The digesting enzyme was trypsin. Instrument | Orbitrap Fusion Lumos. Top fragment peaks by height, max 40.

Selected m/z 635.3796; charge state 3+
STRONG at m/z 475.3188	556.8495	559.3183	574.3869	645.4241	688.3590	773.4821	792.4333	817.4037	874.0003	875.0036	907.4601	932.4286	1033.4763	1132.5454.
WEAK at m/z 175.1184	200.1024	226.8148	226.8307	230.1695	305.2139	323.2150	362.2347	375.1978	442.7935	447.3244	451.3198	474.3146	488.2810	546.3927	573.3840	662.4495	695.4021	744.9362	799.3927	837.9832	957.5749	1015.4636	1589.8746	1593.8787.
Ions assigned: 175.12 is y1, 792.43 is y7, 907.46 is y8, 442.79 is b2^2, 556.85 is b4^2, 695.40 is b7^2, 744.94 is b8^2, 305.21 is cleaved tag
Possible sequences:
* [TMTpro]-FK[TMTpro]IN[Deamidated]GYGVLQR (prob. 0.99)
Modifications: a TMTpro tag on the N-terminus, a TMTpro tag on K2 and deamidation on N4
Formula: C76[13C]14H144N18[15N]4O22
Mass error: -0.4 ppm
Intensity explained: 18%
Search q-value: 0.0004
Protein: EcxA zinc-binding domain-containing protein (Bd3137, Q6MIL8)
Position in protein: 198-208
Organism: Bdellovibrio bacteriovorus
Order not fixed by the main ion series: F1-K2, G5-G7, L9-Q10